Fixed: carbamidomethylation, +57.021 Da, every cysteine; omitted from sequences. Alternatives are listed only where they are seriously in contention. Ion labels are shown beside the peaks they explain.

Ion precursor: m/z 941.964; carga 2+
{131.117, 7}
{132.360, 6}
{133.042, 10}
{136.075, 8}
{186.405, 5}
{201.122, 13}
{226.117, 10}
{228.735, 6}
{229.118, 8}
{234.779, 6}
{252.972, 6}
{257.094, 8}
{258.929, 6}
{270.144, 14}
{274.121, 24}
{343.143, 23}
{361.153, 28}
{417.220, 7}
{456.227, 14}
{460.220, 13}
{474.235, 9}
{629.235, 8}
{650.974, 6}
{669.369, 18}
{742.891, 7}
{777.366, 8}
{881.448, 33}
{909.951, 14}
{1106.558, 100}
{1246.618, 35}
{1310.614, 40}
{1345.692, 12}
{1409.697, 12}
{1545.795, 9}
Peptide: no confident match
Measured neutral mass: 1881.913 Da

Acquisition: Sampled organism(s): Homo sapiens. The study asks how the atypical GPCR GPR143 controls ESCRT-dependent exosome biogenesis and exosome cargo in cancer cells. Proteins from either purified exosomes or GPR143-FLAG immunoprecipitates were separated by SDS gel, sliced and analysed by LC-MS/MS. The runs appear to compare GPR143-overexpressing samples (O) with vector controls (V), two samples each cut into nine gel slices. The instrument used was Q Exactive.